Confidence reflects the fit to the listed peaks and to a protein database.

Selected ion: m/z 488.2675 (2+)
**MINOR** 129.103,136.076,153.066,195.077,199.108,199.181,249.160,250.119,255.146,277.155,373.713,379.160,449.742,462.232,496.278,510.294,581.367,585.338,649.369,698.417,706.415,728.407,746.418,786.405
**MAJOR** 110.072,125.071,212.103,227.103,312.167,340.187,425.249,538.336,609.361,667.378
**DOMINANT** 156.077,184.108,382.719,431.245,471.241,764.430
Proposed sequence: NPPELIGVH
Estimated probability: 0.99
Modified residues: none
Calculated monoisotopic mass: 974.5185 Da
Mass error: +2.0 ppm
Matched intensity: 73%
Protein's organism: Homo sapiens
Labelled peaks: 156.077 [y1+], 255.146 [y2+], 312.167 [y3+], 425.249 [y4+], 538.336 [y5+], 667.378 [y6+], 764.430 [y7+], 382.719 [y7++], 431.245 [y8++], 212.103 [b2+], 649.369 [y6-H2O+], 746.418 [y7-H2O+], 373.713 [y7-H2O++], 195.077 [b2-NH3+], 184.108 [a2+], 199.108 [internal PE-CO], 227.103 [internal PE], 340.187 [internal PEL], 510.294 [internal PELIG], 609.361 [internal PELIGV], 110.072 [Imm-H]

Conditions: This sample is of Homo sapiens origin. The spectra were recorded with HCD fragmentation.